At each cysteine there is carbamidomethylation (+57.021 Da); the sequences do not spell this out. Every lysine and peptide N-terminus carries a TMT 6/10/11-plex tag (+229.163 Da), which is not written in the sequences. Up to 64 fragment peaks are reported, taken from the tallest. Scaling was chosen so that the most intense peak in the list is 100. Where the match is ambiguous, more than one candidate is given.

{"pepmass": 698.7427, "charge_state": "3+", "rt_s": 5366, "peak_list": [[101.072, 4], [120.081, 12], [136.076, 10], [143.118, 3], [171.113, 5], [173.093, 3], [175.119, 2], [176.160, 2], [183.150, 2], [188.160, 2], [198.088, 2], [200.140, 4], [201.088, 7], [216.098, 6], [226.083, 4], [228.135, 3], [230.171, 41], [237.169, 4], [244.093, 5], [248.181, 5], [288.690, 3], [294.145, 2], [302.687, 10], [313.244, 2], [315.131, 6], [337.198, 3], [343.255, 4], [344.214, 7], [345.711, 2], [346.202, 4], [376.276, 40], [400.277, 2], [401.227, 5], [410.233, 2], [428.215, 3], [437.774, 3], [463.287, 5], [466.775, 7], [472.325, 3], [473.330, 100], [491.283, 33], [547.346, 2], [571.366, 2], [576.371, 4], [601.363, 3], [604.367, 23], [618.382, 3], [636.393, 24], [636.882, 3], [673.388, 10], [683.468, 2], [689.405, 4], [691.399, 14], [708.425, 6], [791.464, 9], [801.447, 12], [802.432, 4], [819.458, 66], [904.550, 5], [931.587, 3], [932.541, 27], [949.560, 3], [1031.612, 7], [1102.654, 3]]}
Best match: NFISQIVAENLYPK
Reliability: near certain
PTMs: only the fixed ones; Precursor error: +6.5 ppm; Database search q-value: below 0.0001; Source protein: Torsin-1B (Tor1b, Q9ER41); Residues: 116-129; Protein's organism: Mus musculus
Matched peaks: 473.330 y2, 819.458 b5, 230.171 cleaved tag, 376.276 y1, 491.283 b2, 932.541 b6, 636.393 y3, 604.367 b3, 691.399 b4, 801.447 b5-H2O, 120.081 imm F, 673.388 b4-H2O, 136.076 imm Y, 791.464 a5, 344.214 b1, 201.088 int AE, 1031.612 b7, 315.131 int AEN, 216.098 int SQ, 463.287 a2, 244.093 int EN, 904.550 a6, 171.113 int VA, 200.140 int NL-CO, 101.072 imm Q, 802.432 b5-NH3, 576.371 a3, 226.083 int EN-H2O, 237.169 y2^2+, 173.093 int AE-CO, 143.118 int VA-CO, 618.382 y3-H2O, 228.135 int NL, 1102.654 b8, 428.215 int AENL, 198.088 int SQ-H2O

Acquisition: Organism: Mus musculus. Sample conditions: material: skeletal muscle. Proteins were cut into peptides with trypsin. Instrument: Q Exactive HF.